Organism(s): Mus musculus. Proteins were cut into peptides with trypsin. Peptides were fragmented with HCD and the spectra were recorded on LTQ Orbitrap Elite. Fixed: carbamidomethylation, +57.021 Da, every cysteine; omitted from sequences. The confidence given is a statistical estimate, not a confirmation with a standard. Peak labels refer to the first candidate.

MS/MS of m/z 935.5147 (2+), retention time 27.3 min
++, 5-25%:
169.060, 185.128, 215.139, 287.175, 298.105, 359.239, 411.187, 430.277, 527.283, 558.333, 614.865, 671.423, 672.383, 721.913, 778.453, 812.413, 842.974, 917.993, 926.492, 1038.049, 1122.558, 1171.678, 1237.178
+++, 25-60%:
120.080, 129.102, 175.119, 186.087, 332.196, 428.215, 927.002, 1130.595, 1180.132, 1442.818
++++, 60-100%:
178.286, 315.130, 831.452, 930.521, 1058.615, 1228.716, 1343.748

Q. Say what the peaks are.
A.
y1 175.12
y3 359.24
y4 430.28
y5 558.33
y6 671.42
y7 831.45
y8 930.52
y9 1058.62
y11 1228.72
y11++ 614.87
y12 1343.75
y12++ 672.38
y13 1442.82
y13++ 721.91
y14++ 778.45
y15++ 842.97
b2 186.09
b3 315.13
b4 428.22
b5 527.28
b8 812.41
b2-NH3 169.06
b3-NH3 298.11
b4-NH3 411.19
p-NH3++ 927.00
int AL 185.13

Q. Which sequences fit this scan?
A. GQELVDGLKVCLQAALR
Chance of being right: 99%

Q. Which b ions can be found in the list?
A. b2, b3, b4, b5 and b8.

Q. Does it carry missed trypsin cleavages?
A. The chain stayed uncut after K9, which makes 1.

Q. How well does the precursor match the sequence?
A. A theoretical m/z of 935.5144 puts the error at +0.3 ppm.

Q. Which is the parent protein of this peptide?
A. Piwi-like protein 1 (Piwil1, Q9JMB7), residues 669 to 685.